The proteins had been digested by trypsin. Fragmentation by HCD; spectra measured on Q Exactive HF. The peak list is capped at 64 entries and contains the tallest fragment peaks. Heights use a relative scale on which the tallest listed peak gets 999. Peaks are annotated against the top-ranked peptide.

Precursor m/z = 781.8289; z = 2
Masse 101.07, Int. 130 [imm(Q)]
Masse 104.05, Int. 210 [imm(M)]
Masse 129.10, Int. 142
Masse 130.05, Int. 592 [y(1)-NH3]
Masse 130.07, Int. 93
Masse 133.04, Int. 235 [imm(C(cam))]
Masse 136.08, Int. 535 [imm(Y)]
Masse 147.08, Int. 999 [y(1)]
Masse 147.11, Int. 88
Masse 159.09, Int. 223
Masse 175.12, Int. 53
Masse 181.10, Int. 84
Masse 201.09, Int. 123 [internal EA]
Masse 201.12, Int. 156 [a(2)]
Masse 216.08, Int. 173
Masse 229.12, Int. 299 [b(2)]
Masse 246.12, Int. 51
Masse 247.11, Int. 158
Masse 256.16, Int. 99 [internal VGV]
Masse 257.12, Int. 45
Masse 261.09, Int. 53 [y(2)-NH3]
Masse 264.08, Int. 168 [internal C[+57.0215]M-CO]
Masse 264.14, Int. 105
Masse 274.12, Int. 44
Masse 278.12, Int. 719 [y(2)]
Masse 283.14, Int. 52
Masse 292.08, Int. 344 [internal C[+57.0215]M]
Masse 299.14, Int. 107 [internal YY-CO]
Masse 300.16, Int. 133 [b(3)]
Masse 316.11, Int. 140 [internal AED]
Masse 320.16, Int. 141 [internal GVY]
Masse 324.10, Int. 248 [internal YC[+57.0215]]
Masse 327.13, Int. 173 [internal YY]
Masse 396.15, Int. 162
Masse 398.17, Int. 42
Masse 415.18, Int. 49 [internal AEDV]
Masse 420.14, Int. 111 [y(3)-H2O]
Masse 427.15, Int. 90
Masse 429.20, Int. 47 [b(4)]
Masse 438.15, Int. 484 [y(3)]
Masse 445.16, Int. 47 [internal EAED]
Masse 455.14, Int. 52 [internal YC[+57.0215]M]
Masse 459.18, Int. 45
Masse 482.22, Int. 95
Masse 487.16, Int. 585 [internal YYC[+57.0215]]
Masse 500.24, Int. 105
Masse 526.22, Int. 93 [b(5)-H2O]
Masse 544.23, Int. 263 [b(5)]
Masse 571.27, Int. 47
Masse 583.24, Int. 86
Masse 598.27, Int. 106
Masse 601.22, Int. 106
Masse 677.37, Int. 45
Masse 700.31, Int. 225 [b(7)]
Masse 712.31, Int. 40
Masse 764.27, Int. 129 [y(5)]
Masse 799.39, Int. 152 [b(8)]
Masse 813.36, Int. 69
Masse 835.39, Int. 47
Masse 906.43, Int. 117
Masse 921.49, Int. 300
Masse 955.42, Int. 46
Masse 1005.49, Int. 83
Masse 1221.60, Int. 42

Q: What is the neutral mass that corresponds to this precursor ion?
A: In daltons, 1561.643, from (m/z − 1.00728) × 2.

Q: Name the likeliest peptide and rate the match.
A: VEAEDVGVYYC[+57.0215]MQ (prob. 99%)

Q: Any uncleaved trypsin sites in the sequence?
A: Zero.

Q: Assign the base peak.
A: That peak, m/z 147.08, is y(1): the last residue (Q), charge 1+.

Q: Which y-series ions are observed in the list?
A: y1, y2, y3 and y5.